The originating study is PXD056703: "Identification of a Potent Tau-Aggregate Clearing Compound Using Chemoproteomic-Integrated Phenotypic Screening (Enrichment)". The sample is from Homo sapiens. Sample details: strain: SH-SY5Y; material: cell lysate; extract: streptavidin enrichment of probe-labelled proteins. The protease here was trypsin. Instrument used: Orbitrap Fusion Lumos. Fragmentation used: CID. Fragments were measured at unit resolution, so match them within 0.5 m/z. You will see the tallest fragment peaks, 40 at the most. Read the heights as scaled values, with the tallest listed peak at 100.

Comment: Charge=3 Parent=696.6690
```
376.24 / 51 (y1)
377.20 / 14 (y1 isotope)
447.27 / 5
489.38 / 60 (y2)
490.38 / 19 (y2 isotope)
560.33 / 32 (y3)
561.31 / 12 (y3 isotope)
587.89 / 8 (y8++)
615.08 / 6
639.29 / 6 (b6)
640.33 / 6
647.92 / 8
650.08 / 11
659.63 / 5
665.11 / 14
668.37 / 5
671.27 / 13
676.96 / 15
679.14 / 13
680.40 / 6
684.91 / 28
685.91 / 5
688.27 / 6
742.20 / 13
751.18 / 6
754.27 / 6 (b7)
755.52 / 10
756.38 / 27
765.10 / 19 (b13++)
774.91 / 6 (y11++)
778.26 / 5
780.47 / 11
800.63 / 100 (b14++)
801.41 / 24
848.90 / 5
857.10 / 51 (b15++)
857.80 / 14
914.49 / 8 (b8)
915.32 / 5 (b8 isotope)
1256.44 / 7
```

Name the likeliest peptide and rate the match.
TGYAFVDC[+57.0215]PDESWALK[+229.1629] (very high, 99%)

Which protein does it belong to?
Insulin-like growth factor 2 mRNA-binding protein 3 (IGF2BP3, O00425), residues 37 to 52.

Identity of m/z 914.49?
The signal at m/z 914.49 is annotated b8: the first 8 residues (TGYAFVDC), charge 1+.

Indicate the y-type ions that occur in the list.
y1, y2, y3, y8 and y11.